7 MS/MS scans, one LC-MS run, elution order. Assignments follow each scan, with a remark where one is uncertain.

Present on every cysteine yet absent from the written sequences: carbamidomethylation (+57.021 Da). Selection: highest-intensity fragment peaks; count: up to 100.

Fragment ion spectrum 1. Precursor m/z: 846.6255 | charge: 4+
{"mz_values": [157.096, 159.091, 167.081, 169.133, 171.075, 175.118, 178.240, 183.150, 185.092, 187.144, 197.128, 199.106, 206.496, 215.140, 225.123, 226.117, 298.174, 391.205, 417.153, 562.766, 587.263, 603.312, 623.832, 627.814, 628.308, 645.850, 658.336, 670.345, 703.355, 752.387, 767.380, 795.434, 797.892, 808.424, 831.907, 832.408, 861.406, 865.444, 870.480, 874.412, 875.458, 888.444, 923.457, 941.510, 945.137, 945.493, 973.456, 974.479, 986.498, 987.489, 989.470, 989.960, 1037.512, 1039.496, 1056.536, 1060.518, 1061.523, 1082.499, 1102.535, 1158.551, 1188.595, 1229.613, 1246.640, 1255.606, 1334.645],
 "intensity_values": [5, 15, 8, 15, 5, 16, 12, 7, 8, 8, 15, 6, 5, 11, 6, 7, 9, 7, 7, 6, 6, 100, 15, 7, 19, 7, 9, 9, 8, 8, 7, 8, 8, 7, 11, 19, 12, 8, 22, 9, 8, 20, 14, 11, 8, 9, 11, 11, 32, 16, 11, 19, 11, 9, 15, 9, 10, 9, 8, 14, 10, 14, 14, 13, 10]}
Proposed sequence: LTTSES(+79.97)QIS(+79.97)ISVEEWEDTKDVKDPGHHR (20%) or LTTS(+79.97)ESQIS(+79.97)ISVEEWEDTKDVKDPGHHR (10%) or LTT(+79.97)SESQIS(+79.97)ISVEEWEDTKDVKDPGHHR (10%) or LTT(+79.97)SES(+79.97)QISISVEEWEDTKDVKDPGHHR (10%) or another sequence or form (50%)
Positional isomers that this scan does not fully resolve.
Peak identities (top candidate): 603.31: y5, 175.12: y1, 197.13: b2-H2O, 159.09: Imm-W, 215.14: b2, 989.47: y16^2+, 1061.52: y9 13C, 1082.50: y18^2+, 298.17: b3-H2O, 1060.52: y9, 945.49: y8, 187.14: a2, 767.38: y13^2+, 225.12: y3^2+

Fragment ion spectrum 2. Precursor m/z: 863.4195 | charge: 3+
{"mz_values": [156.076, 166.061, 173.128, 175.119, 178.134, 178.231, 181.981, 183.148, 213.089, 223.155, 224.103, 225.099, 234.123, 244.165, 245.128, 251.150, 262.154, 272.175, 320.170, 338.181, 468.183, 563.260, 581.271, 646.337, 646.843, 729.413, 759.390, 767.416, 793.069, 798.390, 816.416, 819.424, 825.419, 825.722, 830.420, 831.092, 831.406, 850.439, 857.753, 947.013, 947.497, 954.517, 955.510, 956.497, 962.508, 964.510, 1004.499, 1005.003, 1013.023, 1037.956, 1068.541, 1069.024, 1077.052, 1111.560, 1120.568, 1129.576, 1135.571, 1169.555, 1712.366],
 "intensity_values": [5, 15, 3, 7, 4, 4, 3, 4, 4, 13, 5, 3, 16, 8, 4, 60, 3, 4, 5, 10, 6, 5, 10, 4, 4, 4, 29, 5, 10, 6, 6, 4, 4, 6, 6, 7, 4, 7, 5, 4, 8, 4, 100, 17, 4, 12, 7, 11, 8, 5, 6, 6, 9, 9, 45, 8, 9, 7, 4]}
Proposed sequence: LHSQDPLLS(+79.97)PERTAFPEQSLSR (99%)
Precursor error: -2.5 ppm
Protein match: Protein shisa-6 (Shisa6, Q3UH99)
Peak identities: 955.51: y17-H3PO4^2+, 251.15: b2, 1120.57: y20-H3PO4^2+, 759.39: y13^2+, 223.16: a2, 1005.00: y17^2+ 13C, 581.27: b5, 338.18: b3, 1077.05: y19-H3PO4^2+, 1135.57: y10, 1013.02: y18-H3PO4^2+, 850.44: y15-H3PO4^2+, 1004.50: y17^2+, 175.12: y1, 1169.56: y20^2+, 468.18: HSQD internal, 825.72: y21^3+, 816.42: y7, 320.17: b3-H2O, 857.75: precursor-NH3^3+, 563.26: b5-H2O, 646.84: y11^2+ 13C, 213.09: DP internal, 646.34: y11^2+, 245.13: y2-NH3, 262.15: y2, 225.10: HS internal

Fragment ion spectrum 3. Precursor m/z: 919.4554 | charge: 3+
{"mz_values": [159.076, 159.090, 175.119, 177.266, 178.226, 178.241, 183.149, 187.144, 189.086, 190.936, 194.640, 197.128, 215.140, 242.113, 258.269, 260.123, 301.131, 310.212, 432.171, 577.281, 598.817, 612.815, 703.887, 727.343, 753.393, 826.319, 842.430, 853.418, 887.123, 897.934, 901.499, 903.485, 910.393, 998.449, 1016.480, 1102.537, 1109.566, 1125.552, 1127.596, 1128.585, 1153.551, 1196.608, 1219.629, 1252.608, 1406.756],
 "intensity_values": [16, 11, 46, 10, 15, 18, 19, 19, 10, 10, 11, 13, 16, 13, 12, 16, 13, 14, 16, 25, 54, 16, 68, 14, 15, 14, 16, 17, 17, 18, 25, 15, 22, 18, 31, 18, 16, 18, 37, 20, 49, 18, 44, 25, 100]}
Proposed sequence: LTIQEHMYHVPLS(+79.97)PEKEQLLDR (90%)
Precursor error: +1.4 ppm
Protein match: Family with sequence similarity 171, member A1 (Fam171a1, A2ATK9)
Peak identities: 1406.76: y12-H3PO4, 703.89: y12-H3PO4^2+, 598.82: y10-H3PO4^2+, 1153.55: b9, 175.12: y1, 1127.60: y9, 1016.48: b8, 577.28: b9^2+, 1252.61: b10, 901.50: y7, 1128.59: b19-H3PO4^2+, 187.14: a2, 1196.61: y10-H3PO4, 1125.55: a9, 853.42: b7, 215.14: b2, 903.49: y15-H3PO4^2+, 310.21: b3-H2O, 197.13: b2-H2O

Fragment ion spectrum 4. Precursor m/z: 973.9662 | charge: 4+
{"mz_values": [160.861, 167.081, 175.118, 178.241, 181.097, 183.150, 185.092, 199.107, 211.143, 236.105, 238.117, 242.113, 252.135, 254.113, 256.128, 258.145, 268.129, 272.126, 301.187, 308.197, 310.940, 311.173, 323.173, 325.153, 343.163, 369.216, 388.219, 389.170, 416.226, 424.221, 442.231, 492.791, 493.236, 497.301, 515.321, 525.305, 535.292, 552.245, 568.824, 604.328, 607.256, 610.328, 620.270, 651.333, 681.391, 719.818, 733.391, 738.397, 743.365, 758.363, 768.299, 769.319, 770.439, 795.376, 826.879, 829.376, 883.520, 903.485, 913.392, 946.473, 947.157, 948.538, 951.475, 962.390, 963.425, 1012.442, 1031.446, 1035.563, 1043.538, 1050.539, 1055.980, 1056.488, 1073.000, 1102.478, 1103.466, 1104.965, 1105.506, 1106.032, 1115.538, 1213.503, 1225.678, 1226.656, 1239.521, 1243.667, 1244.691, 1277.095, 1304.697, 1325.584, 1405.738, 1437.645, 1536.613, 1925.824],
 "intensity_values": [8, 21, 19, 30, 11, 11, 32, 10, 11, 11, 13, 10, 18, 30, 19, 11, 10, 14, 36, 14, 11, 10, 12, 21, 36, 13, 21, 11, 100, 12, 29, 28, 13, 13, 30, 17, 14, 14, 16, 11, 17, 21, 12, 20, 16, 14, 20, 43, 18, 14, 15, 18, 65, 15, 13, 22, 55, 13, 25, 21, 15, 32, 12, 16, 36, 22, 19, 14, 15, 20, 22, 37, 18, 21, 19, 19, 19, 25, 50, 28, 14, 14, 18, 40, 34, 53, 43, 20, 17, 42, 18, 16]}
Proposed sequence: KSSVLPSALTTSAPSSAVSVVSSVDPTHASDTGGES(+79.97)PGSR (75%) or KSSVLPSALTTSAPSSAVSVVSSVDPTHASDT(+79.97)GGESPGSR (15%)
Positional isomers that this scan does not fully resolve.
Protein match: Lipopolysaccharide-responsive and beige-like anchor protein (Lrba, Q9ESE1)
Peak identities (top candidate): 416.23: y4, 770.44: b8, 883.52: b9, 1437.65: y15-H3PO4, 1243.67: b13, 1056.49: y22-H3PO4^2+ 13C, 343.16: SAPS internal, 515.32: b5, 254.11: PSS-H2O internal, 442.23: PSSAV internal, 492.79: b10^2+, 913.39: y19-H3PO4^2+, 1055.98: y22-H3PO4^2+, 829.38: y9-H3PO4, 1102.48: y12-H3PO4, 1325.58: y27^2+, 175.12: y1, 1031.45: y11-H3PO4, 256.13: PSA internal, 1104.97: y22^2+, 1105.51: y23-H3PO4^2+, 1239.52: y13-H3PO4, 681.39: b7-H2O, 962.39: y19^2+, 768.30: y15^2+, 1226.66: b13-NH3, 272.13: PSS internal, 1225.68: b13-H2O, 238.12: PSA-H2O internal, 369.22: LPSA internal, 497.30: b5-H2O, 620.27: y13-H3PO4^2+, 258.15: SAV internal, 242.11: PGS internal, 199.11: b2-NH3

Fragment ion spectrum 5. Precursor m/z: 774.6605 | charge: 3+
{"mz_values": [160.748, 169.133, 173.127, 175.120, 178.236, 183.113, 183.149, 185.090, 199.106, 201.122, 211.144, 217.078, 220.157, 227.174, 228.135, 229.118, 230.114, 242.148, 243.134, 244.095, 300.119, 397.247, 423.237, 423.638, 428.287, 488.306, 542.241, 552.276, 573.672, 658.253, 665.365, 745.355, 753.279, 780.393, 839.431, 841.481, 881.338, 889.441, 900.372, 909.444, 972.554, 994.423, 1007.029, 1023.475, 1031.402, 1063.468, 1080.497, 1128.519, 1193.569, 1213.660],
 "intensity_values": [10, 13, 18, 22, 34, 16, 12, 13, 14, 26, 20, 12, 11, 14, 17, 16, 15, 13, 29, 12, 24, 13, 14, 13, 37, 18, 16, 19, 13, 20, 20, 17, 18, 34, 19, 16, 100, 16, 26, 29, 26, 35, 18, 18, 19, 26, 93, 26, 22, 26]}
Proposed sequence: S(+79.97)MSAPSDLEMIGNEDLEFTR (35%) or SMSAPS(+79.97)DLEMIGNEDLEFTR (35%) or SMS(+79.97)APSDLEMIGNEDLEFTR (30%)
Positional isomers that this scan does not fully resolve.
Protein match: HECT domain E3 ubiquitin protein ligase 4 (Hectd4, E9Q2E4)
Peak identities (top candidate): 1080.50: y9, 780.39: y6, 909.44: y7, 900.37: b9-H3PO4, 1063.47: y9-NH3, 300.12: PSD internal, 175.12: y1, 1193.57: y10, 665.37: y5, 658.25: b7-H3PO4, 552.28: y4, 1023.48: y8, 423.24: y3

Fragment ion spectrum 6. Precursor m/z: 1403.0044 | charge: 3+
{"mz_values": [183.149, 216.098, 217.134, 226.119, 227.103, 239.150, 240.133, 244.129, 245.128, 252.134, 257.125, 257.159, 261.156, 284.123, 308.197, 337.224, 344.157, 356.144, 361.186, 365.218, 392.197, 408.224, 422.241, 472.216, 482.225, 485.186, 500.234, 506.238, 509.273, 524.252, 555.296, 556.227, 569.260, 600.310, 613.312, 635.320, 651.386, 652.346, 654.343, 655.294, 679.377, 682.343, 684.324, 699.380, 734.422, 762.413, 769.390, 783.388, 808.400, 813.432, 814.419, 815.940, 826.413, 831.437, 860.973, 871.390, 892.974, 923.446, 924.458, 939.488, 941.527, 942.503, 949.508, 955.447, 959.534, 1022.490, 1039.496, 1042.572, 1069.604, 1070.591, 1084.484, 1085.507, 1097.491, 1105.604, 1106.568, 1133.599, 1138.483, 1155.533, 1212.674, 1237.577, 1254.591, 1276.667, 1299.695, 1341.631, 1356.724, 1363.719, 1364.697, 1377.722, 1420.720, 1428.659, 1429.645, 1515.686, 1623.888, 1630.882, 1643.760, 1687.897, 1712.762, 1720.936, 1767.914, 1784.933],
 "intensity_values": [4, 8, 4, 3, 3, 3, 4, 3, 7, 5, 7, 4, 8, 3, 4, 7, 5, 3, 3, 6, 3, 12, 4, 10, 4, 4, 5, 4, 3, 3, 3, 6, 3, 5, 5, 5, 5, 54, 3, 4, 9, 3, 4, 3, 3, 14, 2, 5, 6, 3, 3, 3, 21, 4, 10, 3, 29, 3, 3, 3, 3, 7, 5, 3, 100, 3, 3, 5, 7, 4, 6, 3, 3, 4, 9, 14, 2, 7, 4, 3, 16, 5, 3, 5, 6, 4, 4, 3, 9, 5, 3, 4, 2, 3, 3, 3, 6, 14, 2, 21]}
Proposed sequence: SQQQKPEEEAVSSSQS(+79.97)PTATEIPGPLGSGLM(+15.99)PPLPFFNK (90%) or SQQQKPEEEAVSSSQSPTAT(+79.97)EIPGPLGSGLM(+15.99)PPLPFFNK (5%)
Positional isomers that this scan does not fully resolve.
Precursor error: +1.1 ppm
Protein match: Reticulon-1 (Rtn1, Q8K0T0)
Peak identities (top candidate): 959.53: y8, 652.35: y5, 892.97: y17^2+, 826.41: b7, 1784.93: y17, 1254.59: b11, 1720.94: y17-CH4SO, 408.22: y3, 472.22: b4, 860.97: y17-CH4SO^2+, 1420.72: y13, 1106.57: y9, 261.16: y2, 216.10: b2, 257.13: QQ internal, 942.50: y8-NH3, 245.13: PF internal, 1155.53: b10, 1084.48: b9, 808.40: b7-H2O, 1356.72: y13-CH4SO, 365.22: IPGP internal, 1712.76: b16-H3PO4, 556.23: PEEEA internal, 1341.63: b12, 635.32: y5-NH3, 500.23: PTATE internal, 344.16: b3, 1042.57: y9-CH4SO, 1428.66: b13, 1276.67: y11, 252.13: PGP internal, 949.51: y18^2+, 600.31: b5, 1363.72: y12, 308.20: PPL internal, 1515.69: b14, 655.29: PEEEAV internal, 506.24: PFFN internal, 422.24: PGPLG internal, 217.13: PF-CO internal, 485.19: PEEE internal, 257.16: QK internal, 1212.67: y11-CH4SO, 815.94: y15^2+, 955.45: b8, 227.10: PE internal, 509.27: PGPLGS internal, 244.13: y2-NH3, 1630.88: y15, 1237.58: b11-NH3, 1643.76: b15, 569.26: b10-H2O^2+, 555.30: y4, 356.14: PEE internal, 392.20: PFF internal, 1687.90: y16, 1623.89: y16-CH4SO, 1767.91: y17-NH3, 1138.48: b10-NH3

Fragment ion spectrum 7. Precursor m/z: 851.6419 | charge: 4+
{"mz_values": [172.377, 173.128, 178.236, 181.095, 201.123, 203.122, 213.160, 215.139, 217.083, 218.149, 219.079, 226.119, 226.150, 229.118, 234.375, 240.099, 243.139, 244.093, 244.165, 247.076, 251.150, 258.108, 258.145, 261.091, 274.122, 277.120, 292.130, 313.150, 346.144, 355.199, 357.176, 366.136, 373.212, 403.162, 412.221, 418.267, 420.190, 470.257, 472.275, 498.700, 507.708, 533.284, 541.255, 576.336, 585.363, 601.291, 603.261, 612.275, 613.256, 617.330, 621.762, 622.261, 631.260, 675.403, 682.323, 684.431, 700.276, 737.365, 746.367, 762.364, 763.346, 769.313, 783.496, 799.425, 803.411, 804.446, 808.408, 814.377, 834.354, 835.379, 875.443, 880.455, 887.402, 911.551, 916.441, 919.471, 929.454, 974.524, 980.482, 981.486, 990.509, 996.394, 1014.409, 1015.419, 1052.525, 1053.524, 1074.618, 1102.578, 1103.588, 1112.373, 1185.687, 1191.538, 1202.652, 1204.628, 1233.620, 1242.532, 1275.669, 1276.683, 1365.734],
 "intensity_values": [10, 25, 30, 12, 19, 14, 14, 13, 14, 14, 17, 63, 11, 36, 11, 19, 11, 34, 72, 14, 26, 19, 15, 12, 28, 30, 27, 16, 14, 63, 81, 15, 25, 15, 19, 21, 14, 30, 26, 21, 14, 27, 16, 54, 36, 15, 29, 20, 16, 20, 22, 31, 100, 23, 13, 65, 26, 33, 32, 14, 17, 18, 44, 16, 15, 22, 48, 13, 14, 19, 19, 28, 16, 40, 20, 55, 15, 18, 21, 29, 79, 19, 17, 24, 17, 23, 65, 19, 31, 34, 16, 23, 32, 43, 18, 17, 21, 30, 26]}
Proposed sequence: HLS(+79.97)NVSSTGSIDMVDS(+79.97)PQLATLADEVSASLAK (20%) or HLS(+79.97)NVSSTGS(+79.97)IDMVDSPQLATLADEVSASLAK (20%) or HLS(+79.97)NVS(+79.97)STGSIDMVDSPQLATLADEVSASLAK (20%) or HLS(+79.97)NVSS(+79.97)TGSIDMVDSPQLATLADEVSASLAK (15%) or another sequence or form (25%)
Positional isomers that this scan does not fully resolve.
Peak identities (top candidate): 631.26: b5, 990.51: y10, 919.47: y9, 576.34: y6, 1204.63: y12, 1103.59: y11, 1276.68: y13 13C, 603.26: a5, 533.28: b5-H3PO4, 472.28: y5-NH3, 251.15: b2, 700.28: b6-H2O, 675.40: y7, 804.45: y8, 1275.67: y13, 418.27: y4, 201.12: y2-NH3, 763.35: b15-H3PO4^2+, 613.26: b5-H2O, 403.16: b7^2+, 258.15: GSI internal, 346.14: DMV internal, 218.15: y2

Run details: The sample comes from Mus musculus. Sample conditions: strain: C57; material: sensorimotor cortex homogenate; treatment: alpha-synuclein preformed fibrils; time: 3 months post-injection; extract: phosphopeptide enrichment (PolyMAC). Proteins were subjected to digestion with trypsin. MS instrument: Orbitrap Fusion Lumos | fragmentation: HCD.